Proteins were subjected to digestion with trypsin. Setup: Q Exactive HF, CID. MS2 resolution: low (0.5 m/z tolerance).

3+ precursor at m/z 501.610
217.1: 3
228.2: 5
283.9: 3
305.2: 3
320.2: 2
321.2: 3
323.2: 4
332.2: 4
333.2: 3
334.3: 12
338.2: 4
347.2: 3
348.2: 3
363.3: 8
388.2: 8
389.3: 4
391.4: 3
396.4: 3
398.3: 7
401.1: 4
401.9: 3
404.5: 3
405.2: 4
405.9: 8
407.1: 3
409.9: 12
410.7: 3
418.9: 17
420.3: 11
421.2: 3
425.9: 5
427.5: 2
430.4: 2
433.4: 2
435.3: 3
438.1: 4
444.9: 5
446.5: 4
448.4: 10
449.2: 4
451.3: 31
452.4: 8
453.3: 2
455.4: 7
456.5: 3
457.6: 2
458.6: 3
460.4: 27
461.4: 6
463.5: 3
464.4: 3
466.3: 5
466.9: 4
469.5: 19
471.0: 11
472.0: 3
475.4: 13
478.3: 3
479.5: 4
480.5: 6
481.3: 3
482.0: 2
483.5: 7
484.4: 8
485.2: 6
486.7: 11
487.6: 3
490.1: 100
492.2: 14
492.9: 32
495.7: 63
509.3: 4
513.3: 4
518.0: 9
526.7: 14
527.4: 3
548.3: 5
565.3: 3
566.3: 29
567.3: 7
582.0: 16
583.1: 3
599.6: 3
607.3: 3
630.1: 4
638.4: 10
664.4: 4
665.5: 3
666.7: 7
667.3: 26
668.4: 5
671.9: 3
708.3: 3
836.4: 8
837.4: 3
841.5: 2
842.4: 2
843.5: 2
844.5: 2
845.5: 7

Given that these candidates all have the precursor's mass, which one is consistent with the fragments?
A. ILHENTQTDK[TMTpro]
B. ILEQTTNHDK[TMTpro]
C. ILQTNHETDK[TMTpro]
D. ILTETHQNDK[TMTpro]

Option: A; peptide: ILHENTQTDK[TMTpro].

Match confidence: almost certain
What each peak is: 334.3 (y3 2+), 418.9 (b7 2+), 451.3 (y1), 452.4 (y1 isotope), 460.4 (b8-H2O 2+), 469.5 (b8 2+), 495.7 (prec-H2O 3+), 526.7 (b9 2+), 566.3 (y2), 567.3 (y2 isotope), 607.3 (b5), 667.3 (y3), 668.4 (y3 isotope), 708.3 (b6), 836.4 (b7), 837.4 (b7 isotope)